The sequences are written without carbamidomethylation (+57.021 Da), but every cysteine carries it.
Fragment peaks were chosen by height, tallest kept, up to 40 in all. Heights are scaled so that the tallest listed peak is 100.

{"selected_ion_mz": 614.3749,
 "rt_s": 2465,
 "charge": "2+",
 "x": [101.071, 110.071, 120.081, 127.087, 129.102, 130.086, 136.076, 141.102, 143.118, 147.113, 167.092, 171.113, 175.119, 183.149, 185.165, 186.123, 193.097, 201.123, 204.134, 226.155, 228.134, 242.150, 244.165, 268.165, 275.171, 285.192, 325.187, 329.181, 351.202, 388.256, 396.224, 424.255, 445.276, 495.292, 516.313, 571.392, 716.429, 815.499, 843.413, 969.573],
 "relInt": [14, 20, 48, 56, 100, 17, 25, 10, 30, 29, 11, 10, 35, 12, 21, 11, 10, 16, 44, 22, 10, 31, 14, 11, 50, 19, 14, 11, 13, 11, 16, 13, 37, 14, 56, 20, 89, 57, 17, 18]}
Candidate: [+43.0058]-AGIKVTVAGLAGK (85%) / AGIK[+43.0058]VTVAGLAGK (10%)
Same sequence; the site is what is uncertain.
Modifications: carbamylation on the N-terminus
Chemical formula: C54H98N16O16
Calculated mass: 1226.7347 Da
Explained intensity: 55%
Backbone bonds with an ion: 8 of 12
Measured neutral mass: 1226.735 Da
Labelled peaks (best match):
129.102  y1-H2O
130.086  y1-NH3
147.113  y1
186.123  y2-H2O
204.134  y2
228.134  internal VAG
242.150  internal AGL
275.171  y3
329.181  internal TVAG
388.256  y4
396.224  b4-NH3
445.276  y5
495.292  b5-NH3
516.313  y6
716.429  y8
815.499  y9

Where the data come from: organism=Homo sapiens. Conditions of this sample: clinical group: histologically normal; time: adult; material: CD4+ T cells; extract: SDS-PAGE gel protein fractionation; method: gel fractionation, LTQ Orbitrap Velos; fraction: 12. Enzymatic digestion was performed using trypsin. Fragmentation was done with HCD.